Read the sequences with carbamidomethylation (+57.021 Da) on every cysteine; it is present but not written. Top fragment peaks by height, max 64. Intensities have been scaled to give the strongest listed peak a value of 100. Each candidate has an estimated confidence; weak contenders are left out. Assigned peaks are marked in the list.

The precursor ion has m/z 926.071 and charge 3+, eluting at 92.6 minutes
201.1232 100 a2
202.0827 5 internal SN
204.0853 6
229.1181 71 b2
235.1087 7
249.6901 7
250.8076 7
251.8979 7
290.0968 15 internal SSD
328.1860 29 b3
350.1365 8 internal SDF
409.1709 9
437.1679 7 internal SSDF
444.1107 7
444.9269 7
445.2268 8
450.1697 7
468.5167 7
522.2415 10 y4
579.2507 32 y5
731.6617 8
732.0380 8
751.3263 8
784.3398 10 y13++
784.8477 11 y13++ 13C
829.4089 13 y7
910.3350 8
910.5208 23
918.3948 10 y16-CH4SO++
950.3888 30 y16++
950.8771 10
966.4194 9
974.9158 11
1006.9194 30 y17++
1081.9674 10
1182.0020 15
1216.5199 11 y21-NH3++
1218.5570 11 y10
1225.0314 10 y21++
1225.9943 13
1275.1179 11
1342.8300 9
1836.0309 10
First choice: DIVSSDFLSNMSM[Oxidation]DFQNHLGSCQK (more likely than not, 75%); else DIVSSDFLSNM[Oxidation]SMDFQNHLGSCQK (less likely, 15%)
Protein's organism: Homo sapiens

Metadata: The sample was taken from Homo sapiens. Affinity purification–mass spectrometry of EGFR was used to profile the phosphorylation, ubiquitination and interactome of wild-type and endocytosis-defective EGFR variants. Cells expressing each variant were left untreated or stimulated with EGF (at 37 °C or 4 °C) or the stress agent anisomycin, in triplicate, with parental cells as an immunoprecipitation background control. Recorded for this sample: material: cells; genotype: wild type EGFR; treatment: EGF; extract: EGFR immunoprecipitate; method: AP-MS, Q Exactive. Peptides were generated by digestion with trypsin. Fragment ions were generated by HCD.